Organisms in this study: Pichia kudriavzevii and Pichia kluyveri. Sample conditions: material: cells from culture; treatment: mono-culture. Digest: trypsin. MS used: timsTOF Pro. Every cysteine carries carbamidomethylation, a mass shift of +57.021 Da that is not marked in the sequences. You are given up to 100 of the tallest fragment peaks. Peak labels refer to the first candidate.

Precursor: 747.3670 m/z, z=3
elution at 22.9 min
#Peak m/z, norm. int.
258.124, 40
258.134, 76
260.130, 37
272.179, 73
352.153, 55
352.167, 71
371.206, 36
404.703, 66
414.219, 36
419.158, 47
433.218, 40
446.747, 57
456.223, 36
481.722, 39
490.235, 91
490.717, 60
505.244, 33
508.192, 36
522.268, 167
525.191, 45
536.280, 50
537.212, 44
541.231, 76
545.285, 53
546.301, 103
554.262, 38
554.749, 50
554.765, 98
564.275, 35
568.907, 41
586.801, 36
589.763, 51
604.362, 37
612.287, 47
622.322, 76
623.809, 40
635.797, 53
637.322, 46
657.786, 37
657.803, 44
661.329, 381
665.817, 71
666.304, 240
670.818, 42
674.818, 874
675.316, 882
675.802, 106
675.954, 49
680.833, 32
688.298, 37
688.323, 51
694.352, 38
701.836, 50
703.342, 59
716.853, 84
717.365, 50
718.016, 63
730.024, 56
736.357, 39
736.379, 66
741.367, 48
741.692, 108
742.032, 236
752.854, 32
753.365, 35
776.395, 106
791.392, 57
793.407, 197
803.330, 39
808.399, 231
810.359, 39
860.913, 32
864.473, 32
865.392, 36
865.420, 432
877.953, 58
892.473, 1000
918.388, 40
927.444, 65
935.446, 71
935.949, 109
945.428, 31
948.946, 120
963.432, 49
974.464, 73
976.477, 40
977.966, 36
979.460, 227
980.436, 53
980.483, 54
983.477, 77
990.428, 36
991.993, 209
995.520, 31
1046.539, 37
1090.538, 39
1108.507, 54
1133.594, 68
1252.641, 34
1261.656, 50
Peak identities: 546.301 y(5), 661.329 y(6) +D, 808.399 y(7) +F, 404.703 y(7)(2+), 865.420 y(8) +G, 433.218 y(8)(2+), 979.460 y(9) +N, 490.235 y(9)(2+), 554.262 y(10)(2+) +Q, 674.818 y(13)(2+) +PGS, 752.854 y(15)(2+) +GV, 935.446 y(18)(2+) +DLH, 991.993 y(19)(2+) +I, 258.124 b(2) +AW, 371.206 b(3) +I, 736.379 b(6) +DLH, 793.407 b(7) +G, 892.473 b(8) +V, 1046.539 b(10) +PG, 1133.594 b(11) +S, 1261.656 b(12) +Q, 716.853 b(14)(2+) +NG, 481.722 y(9)-17(2+), 665.817 y(13)-18(2+), 666.304 y(13)-17(2+), 983.477 y(19)-17(2+), 622.322 b(12)-18(2+), 864.473 a(8), 741.367 parent-18(3+), 741.692 parent-17(3+), 675.316 y(13)(2+) 13C, 742.032 parent-17(3+) 13C, 935.949 y(18)(2+) 13C
Likeliest peptide: AWIDLHGVPGSQNGFDNSGLR [0.99]
Modified residues: none
Chemical formula: C98H146N30O31
Calculated mass: 2239.0770 Da
Precursor mass error: +1.0 ppm
Bonds covered: 12 of 20
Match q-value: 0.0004